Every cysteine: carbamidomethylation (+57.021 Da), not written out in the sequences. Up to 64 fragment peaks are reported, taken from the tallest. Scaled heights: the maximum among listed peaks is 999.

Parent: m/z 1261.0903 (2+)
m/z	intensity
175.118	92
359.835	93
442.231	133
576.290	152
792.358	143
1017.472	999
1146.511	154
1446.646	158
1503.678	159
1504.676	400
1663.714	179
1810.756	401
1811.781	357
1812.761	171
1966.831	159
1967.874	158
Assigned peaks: 175.118 y1 | 576.290 y4 | 792.358 y6 | 1017.472 y8 | 1146.511 y9 | 1446.646 y13 | 1503.678 y14 | 1663.714 y15 | 1810.756 y16 | 442.231 b5
Candidates:
1) VLDGGIGVFCGSGGVEPQSETNWR, good, 90%
Chemical formula: C108H165N31O37S; Precursor mass error: -1.7 ppm; Explained intensity: 66%; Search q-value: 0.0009; Residues the ladder does not order: V1-G5, I6-V8, S12-V15, P17-Q18, S19-E20, T21-W23

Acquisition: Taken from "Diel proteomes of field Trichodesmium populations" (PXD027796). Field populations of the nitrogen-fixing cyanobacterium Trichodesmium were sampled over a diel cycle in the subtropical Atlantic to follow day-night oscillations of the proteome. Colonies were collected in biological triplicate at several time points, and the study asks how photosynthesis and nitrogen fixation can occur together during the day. Sample details: organism: Trichodesmium; material: colonies of mixed morphology; setting: open ocean surface, subtropical Atlantic; extract: SDS protein extract, tryptic digest. For digestion, trypsin was used. Spectra were acquired on Q Exactive HF.